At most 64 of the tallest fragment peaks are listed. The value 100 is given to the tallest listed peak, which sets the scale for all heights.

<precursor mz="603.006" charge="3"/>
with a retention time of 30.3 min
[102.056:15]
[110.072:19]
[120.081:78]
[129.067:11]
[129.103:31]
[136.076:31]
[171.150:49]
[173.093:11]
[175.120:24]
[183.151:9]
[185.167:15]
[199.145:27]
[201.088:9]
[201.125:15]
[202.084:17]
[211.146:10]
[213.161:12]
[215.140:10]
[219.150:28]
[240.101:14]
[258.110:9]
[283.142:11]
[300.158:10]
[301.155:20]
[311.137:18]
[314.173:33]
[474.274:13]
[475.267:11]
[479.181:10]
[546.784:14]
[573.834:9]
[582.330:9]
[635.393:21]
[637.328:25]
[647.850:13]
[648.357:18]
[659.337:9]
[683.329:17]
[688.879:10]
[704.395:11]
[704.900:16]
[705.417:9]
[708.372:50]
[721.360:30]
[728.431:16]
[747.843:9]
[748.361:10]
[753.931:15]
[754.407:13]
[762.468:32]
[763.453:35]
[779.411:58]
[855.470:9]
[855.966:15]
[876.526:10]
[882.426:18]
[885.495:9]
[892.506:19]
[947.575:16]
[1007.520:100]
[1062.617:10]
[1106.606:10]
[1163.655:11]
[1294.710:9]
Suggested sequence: NSVVIMTSNVGAAFLRK, probability 90%
Chemical formula: C79H135N23O23S
Explained intensity: 24%
Bond coverage: 7 of 16
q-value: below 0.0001
From protein: ATP-dependent Clp protease ATP-binding subunit signature (DEACI_0692, A0A8S0VVS2)
Taxon: Acididesulfobacillus acetoxydans
Residues the ladder does not order: N1-S2, S8-V10, G11-K17
Fragment assignments: immonium F = 120.081 | y1-H2O = 129.103 | b2 = 202.084 | b3-H2O = 283.142 | b3 = 301.155 | y11²⁺ = 582.330 | y12²⁺ = 647.850 | y12²⁺ 13C = 648.357 | y13²⁺ = 704.395 | y13²⁺ 13C = 704.900 | y14²⁺ = 753.931 | y7 = 762.468 | y10 = 1062.617 | y11 = 1163.655 | y12 = 1294.710
Apparently also in the isolation window: VVDLAAYVAER/2 at m/z 603.33, with y1 = 175.120 | b2 = 199.145 | b3 = 314.173 | y6 = 708.372 | y7 = 779.411 | y9 = 1007.520

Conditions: Biological source: Acididesulfobacillus acetoxydans. Conditions of this sample: strain: DSM 29876; material: cells; medium: anoxic basal medium with glycerol and yeast extract; time: mid-exponential phase; treatment: nitrate as electron acceptor (20 mM nitrate). The enzyme used for digestion was trypsin. Acquisition: HCD on Orbitrap Exploris 480.